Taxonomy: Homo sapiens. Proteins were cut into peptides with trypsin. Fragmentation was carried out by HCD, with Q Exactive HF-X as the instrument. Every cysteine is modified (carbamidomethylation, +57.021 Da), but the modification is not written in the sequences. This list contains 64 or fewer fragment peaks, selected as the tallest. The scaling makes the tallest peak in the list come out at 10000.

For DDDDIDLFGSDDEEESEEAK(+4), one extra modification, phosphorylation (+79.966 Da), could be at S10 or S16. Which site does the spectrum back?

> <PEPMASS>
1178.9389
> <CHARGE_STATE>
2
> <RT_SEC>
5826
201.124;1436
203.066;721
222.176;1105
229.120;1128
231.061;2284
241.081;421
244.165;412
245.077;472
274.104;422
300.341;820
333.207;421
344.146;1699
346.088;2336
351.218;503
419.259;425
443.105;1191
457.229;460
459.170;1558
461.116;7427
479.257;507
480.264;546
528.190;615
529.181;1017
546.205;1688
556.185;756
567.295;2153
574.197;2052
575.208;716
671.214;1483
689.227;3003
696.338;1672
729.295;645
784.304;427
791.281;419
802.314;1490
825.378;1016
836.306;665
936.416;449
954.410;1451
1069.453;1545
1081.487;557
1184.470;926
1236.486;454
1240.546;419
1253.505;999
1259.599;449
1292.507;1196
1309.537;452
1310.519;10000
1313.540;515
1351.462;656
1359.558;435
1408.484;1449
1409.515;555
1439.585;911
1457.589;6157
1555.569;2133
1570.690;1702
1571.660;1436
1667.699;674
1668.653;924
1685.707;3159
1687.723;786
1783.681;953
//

The observation of y5 at 567.295, y6 at 696.338 and y9 at 1069.453 is consistent with S10 and inconsistent with S16. Localized to S10: DDDDIDLFGS(ph)DDEEESEEAK(+4).

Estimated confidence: 0.99
Ions assigned: 222.176 y2 | 351.218 y3 | 480.264 y4 | 567.295 y5 | 696.338 y6 | 825.378 y7 | 954.410 y8 | 1069.453 y9 | 1184.470 y10 | 1351.462 y11 | 1408.484 y12 | 1555.569 y13 | 1668.653 y14 | 1783.681 y15 | 231.061 b2 | 346.088 b3 | 461.116 b4 | 574.197 b5 | 689.227 b6 | 802.314 b7 | 333.207 y3-H2O | 936.416 y8-H2O | 1253.505 y11-H3PO4 | 1310.519 y12-H3PO4 | 1457.589 y13-H3PO4 | 729.295 y13-H3PO4(2+) | 1570.690 y14-H3PO4 | 1685.707 y15-H3PO4 | 443.105 b4-H2O | 556.185 b5-H2O | 671.214 b6-H2O | 784.304 b7-H2O | 203.066 a2 | 546.205 a5 | 201.124 int. DI-CO | 229.120 int. DI | 245.077 int. DE | 344.146 int. DDI | 457.229 int. DIDL | 459.170 int. DDDI